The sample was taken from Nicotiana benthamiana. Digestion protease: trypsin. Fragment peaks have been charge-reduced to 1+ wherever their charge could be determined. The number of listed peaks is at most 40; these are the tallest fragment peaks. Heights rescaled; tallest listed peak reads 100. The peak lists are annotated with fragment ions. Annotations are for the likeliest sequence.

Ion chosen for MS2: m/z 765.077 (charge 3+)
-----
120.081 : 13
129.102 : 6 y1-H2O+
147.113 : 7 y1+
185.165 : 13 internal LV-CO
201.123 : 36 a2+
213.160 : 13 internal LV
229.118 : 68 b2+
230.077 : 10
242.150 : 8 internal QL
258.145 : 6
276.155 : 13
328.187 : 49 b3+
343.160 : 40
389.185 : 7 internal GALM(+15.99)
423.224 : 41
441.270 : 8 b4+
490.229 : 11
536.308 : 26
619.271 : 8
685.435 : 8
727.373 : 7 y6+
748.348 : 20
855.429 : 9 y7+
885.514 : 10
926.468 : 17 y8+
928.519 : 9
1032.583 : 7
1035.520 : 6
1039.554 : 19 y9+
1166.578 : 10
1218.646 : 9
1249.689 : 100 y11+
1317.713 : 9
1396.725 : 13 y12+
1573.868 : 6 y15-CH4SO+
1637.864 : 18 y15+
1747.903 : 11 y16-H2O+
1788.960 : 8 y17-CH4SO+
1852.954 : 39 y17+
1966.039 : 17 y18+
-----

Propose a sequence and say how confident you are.
- DLVLSQGALM(+15.99)PLLAQLNEHSK (99%)